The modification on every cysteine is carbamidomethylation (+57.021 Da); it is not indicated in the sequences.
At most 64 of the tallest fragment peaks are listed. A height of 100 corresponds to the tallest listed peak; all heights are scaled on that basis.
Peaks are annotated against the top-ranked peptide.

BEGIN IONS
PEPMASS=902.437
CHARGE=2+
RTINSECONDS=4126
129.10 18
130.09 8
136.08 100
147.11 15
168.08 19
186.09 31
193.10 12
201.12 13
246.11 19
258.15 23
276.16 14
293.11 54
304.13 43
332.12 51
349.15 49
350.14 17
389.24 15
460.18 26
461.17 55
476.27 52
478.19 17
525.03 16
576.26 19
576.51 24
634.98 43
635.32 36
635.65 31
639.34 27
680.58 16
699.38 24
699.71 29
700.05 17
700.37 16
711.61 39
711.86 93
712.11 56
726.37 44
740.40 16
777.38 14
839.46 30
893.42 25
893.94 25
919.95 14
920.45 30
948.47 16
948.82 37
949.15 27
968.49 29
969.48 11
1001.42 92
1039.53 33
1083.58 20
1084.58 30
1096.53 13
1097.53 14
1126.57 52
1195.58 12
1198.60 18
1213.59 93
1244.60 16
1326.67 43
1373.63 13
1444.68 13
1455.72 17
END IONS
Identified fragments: 147.11 is y1; 276.16 is y2; 389.24 is y3; 476.27 is y4; 639.34 is y5; 726.37 is y6; 839.46 is y7; 968.49 is y8; 1039.53 is y9; 1126.57 is y10; 1213.59 is y11; 1326.67 is y12; 1455.72 is y13; 186.09 is b2; 349.15 is b3; 478.19 is b4; 129.10 is y1-H2O; 130.09 is y1-NH3; 258.15 is y2-H2O; 1195.58 is y11-H2O; 168.08 is b2-H2O; 332.12 is b3-NH3; 460.18 is b4-H2O; 461.17 is b4-NH3; 201.12 is internal-LS; 246.11 is internal-SSA; 293.11 is internal-YE; 350.14 is internal-GYE; 136.08 is immonium Y
Call: QGYELSSAELSYSLEK
How sure: 0.99
Modified residues: none | Chemical formula: C79H122N18O30 | Calculated mass: 1802.8574 Da | Intensity explained: 51% | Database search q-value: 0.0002 | Source protein: VWFD domain-containing protein (DPMN_105036, A0A9D4H8U5) | Taxon: Dreissena polymorpha | Precursor neutral mass: 1802.859 Da

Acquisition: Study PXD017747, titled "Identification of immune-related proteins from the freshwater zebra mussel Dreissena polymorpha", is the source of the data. The sample analysed here came from Dreissena polymorpha. The digestion used trypsin. Instrument: Q Exactive HF.